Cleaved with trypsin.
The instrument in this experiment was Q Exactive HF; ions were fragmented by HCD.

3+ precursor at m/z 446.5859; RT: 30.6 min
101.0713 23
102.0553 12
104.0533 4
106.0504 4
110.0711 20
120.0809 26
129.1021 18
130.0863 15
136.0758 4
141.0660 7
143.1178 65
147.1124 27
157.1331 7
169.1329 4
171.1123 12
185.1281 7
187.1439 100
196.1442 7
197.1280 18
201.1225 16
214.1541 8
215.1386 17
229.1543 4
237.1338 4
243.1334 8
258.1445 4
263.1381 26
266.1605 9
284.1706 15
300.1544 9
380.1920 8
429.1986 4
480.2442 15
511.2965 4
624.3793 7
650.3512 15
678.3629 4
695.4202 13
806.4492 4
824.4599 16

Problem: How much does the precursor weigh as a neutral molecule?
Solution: The value is 1336.736 Da, the product of (m/z − 1.00728) and 3.

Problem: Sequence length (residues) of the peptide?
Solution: 12 residues in total.

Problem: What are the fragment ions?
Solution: 101.0713 is Q immonium | 102.0553 is E immonium | 110.0711 is H immonium | 129.1021 is y1-H2O | 130.0863 is y1-NH3 | 147.1124 is y1 | 157.1331 is internal-LA-CO | 185.1281 is internal-LA | 187.1439 is a2 | 197.1280 is b2-H2O | 215.1386 is b2 | 237.1338 is internal-VH | 243.1334 is internal-IE | 266.1605 is y2-H2O | 284.1706 is y2 | 300.1544 is internal-LAD | 429.1986 is internal-ADIE | 511.2965 is y4 | 624.3793 is y5 | 695.4202 is y6 | 806.4492 is y7-H2O | 824.4599 is y7

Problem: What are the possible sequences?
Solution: TLADIEAIQVHK [almost certain, 99%]

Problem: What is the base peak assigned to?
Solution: The identity of the m/z 187.1439 peak is a2: the first 2 residues (TL), charge 1+, minus CO.